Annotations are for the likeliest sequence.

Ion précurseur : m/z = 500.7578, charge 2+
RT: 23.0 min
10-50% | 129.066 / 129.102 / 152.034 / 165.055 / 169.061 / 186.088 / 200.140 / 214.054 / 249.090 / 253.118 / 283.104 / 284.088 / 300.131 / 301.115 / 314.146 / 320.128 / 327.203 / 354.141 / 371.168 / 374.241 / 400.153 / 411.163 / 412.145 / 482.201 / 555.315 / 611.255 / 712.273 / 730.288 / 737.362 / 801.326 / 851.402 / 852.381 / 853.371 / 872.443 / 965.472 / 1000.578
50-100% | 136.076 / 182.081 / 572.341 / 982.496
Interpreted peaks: 169.061 b2-NH3, 186.088 b2, 283.104 b3-H2O, 284.088 b3-NH3, 301.115 b3, 327.203 internal PTK, 374.241 y3, 411.163 b4-H2O, 412.145 b4-NH3, 555.315 y5-NH3, 572.341 y5, 737.362 b7-H2O, 851.402 b8-H2O, 852.381 b8-NH3, 872.443 y8
Call: QGDQPTKNL (high)
PTMs: none | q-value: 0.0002 | From protein: Collagen alpha-3(VI) chain (COL6A3, P12111) | Location: 2840-2848 | Organism: Homo sapiens | Neutral mass: 999.501 Da | Order taken from the database: P5-T6, K7-L9

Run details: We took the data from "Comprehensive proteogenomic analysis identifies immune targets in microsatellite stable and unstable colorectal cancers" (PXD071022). The sample is from Homo sapiens. Digestion enzyme: none used. The mass spectrometer used for acquisition was Orbitrap Ascend.